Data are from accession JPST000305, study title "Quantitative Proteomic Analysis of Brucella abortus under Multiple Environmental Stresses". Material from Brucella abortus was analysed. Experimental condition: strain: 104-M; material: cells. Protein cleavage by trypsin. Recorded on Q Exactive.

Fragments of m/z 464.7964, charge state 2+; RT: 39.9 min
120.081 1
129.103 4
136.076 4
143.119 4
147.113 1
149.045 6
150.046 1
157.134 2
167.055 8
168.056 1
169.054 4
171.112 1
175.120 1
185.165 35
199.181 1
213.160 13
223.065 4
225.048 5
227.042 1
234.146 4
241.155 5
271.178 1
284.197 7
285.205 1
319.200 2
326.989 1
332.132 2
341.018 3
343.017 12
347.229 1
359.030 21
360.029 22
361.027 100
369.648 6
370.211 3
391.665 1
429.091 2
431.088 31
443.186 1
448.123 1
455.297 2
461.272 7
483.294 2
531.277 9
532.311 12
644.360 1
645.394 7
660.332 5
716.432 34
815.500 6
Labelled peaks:
- y1, 147.113
- y2, 234.146
- y3, 347.229
- y5, 461.272
- y6, 532.311
- y7, 645.394
- y8, 716.432
- y9, 815.500
- b2, 213.160
- b3, 284.197
- y1-H2O, 129.103
- a2, 185.165
Top hit: IVALAGGLSK (confident)
PTMs: none
Bond coverage: 8 of 9
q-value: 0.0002
Source protein: Erythritol catabolism regulatory protein EryD (eryD, Q2YIQ4)
Location: 274-283
Organism: Brucella abortus
Stretches of unproven order: none